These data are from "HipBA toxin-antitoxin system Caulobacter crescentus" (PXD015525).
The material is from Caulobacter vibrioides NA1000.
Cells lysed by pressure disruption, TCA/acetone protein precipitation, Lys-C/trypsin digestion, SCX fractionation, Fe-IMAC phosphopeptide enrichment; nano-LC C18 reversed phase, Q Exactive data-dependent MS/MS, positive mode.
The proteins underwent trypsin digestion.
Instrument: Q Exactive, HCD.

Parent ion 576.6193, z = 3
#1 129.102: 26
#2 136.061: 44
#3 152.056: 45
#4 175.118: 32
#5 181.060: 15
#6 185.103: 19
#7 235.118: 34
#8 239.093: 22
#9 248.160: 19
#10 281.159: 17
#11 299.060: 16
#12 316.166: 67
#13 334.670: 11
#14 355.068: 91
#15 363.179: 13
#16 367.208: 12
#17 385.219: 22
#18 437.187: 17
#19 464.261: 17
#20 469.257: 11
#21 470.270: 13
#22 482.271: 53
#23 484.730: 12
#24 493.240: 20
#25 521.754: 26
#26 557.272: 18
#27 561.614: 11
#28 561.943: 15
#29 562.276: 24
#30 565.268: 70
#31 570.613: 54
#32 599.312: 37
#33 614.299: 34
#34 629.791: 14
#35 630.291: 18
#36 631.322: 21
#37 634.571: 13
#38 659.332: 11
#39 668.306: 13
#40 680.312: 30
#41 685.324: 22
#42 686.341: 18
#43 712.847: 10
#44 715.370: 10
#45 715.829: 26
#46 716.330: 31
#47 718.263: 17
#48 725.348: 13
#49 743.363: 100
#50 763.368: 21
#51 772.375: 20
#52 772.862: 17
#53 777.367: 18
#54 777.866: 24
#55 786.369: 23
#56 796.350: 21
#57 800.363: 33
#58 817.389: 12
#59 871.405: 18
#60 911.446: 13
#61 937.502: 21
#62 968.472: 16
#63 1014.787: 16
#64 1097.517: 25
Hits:
* (+27.99)-RLATESGPAGEGGGRER | fairly confident, 85%
* another sequence or form | doubtful, 15%
Chemical formula: C68H114N26O27; Monoisotopic mass: 1726.8347 Da; Backbone bonds with an ion: 12 of 16; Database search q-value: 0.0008; Order taken from the database: P8-A9, G12-R15
Labelled peaks: 743.363 (b7), 565.268 (y12++), 316.166 (y6++), 570.613 (p-H2O+++), 599.312 (b5), 614.299 (y6-NH3), 800.363 (y8-NH3), 175.118 (y1), 716.330 (y15++ isotope), 680.312 (y14++), 715.829 (y15++), 521.754 (y11++), 1097.517 (b11), 777.866 (b16++ isotope), 631.322 (y6), 763.368 (y16-H2O++), 493.240 (y10++), 772.375 (y16++), 185.103 (b1), 686.341 (b6), 777.367 (b16++), 630.291 (y13++ isotope), 557.272 (y5-NH3), 871.405 (y9-NH3), 281.159 (b2-NH3), 968.472 (b10), 629.791 (y13++), 363.179 (b7-H2O++), 725.348 (b7-H2O), 470.270 (b4), 911.446 (b9), 484.730 (y10-NH3++), 817.389 (y8), 334.670 (b6-H2O++), 715.370 (a7), 712.847 (b15++)